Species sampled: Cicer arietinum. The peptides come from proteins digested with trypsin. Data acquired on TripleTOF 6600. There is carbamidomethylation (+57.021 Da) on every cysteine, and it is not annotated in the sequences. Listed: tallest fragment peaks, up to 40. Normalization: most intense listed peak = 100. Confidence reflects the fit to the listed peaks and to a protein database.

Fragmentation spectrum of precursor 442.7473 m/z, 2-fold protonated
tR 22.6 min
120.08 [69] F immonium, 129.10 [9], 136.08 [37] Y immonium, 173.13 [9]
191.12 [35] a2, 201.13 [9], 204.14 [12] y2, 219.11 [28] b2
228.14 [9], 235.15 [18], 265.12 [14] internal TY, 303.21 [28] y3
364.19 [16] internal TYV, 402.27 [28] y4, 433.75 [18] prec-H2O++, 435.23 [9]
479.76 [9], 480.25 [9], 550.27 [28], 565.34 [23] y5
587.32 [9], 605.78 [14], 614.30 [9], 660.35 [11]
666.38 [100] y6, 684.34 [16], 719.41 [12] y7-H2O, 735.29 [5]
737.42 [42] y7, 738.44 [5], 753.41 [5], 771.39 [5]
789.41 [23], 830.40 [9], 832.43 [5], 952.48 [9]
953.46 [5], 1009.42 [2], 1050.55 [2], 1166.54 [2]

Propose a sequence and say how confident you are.
FATYVVGK
Confidence: near certain
Close rivals: none in contention

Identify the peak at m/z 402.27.
The signal at m/z 402.27 is annotated y4: the last 4 residues (VVGK), charge 1+.

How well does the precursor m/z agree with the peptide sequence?
Compared with the calculated m/z (442.7475), the error amounts to -0.3 ppm.

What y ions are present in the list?
y2, y3, y4, y5, y6 and y7.

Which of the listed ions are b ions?
b2.